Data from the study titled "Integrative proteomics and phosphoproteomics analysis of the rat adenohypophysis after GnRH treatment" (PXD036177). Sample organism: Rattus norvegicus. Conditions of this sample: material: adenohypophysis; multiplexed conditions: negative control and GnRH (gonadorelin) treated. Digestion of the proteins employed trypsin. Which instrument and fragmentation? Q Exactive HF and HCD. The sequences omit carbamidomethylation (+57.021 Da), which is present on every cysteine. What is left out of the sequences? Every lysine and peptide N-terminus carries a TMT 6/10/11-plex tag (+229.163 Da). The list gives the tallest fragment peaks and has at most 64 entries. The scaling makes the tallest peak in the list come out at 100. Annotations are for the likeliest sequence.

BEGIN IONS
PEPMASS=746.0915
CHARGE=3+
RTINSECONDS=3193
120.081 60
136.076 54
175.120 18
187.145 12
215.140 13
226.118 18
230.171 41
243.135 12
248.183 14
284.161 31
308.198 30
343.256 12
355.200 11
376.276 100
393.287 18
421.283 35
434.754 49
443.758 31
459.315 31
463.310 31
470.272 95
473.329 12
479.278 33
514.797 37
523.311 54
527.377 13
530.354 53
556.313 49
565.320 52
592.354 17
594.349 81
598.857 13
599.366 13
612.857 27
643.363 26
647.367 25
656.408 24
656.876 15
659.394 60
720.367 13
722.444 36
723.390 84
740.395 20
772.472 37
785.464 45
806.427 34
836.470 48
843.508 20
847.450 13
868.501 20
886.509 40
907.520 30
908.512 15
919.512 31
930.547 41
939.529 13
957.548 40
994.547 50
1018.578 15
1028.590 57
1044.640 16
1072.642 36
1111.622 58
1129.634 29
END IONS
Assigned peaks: 376.28: y(1) +K; 523.31: y(2) +M(+15.99); 594.35: y(3) +A; 723.39: y(4) +E; 836.47: y(5) +I; 907.52: y(6) +A; 994.55: y(7) +S; 343.26: b(1) +L; 527.38: b(3) +LA; 785.46: b(5) +EE; 886.51: b(6) +T; 957.55: b(7) +A; 1028.59: b(8) +A; 1129.63: b(9) +T; 459.32: y(2)-CH4SO; 530.35: y(3)-CH4SO; 659.39: y(4)-CH4SO; 930.55: y(7)-CH4SO; 868.50: b(6)-H2O; 939.53: b(7)-H2O; 1111.62: b(9)-H2O; 230.17: whole tag
Match: LLAEETAATISAIEAM(+15.99)K (99%)
Modifications: oxidation on M16; Calculated mass: 2235.2438 Da; Bond coverage: 14 of 16; From protein: Myosin phosphatase Rho-interacting protein (Mprip, Q9ERE6); Location: 764-780; Organism: Rattus norvegicus; Observed mass: 2235.253 Da; Order not fixed by the main ion series: L2-A3